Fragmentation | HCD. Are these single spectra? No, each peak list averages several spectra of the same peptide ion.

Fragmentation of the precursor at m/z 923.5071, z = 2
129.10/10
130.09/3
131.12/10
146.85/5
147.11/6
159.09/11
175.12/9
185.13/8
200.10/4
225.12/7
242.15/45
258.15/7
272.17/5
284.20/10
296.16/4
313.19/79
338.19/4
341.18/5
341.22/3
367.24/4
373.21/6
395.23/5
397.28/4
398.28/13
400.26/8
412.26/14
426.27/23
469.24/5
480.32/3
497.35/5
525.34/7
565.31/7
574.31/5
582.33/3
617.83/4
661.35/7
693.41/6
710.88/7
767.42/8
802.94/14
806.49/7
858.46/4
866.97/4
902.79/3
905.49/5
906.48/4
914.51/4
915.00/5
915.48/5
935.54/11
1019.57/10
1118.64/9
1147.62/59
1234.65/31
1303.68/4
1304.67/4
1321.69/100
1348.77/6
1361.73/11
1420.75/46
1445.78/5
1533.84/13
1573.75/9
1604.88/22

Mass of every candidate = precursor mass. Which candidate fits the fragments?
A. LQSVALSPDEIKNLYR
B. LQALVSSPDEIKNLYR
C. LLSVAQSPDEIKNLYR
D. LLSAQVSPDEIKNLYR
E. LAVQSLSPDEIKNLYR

The peptide is LQALVSSPDEIKNLYR (B). b and y ions matched to peaks: 14 for A, 23 for B, 11 for C, 11 for D and 14 for E.

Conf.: firm, 99%
Explained peaks:
ion	m/z
y1	175.12
int AL	185.13
int QA	200.10
b2-NH3	225.12
b2	242.15
int ALV	284.20
b3-NH3	296.16
b3	313.19
y2	338.19
a4	398.28
int QALV	412.26
b4	426.27
a5	497.35
b5	525.34
y4	565.31
y9++	574.31
y10++	617.83
y11++	661.35
y5	693.41
y12++	710.88
y13++	767.42
y14++	802.94
y6	806.49
y15-NH3++	858.46
y15++	866.97
prec-H2O++	914.51
prec-NH3++	915.00
prec-NH3++ M+1	915.48
y7	935.54
y9	1147.62
y10	1234.65
y11-H2O	1303.68
y11-H2O M+1	1304.67
y11	1321.69
y12	1420.75
y13	1533.84
y14	1604.88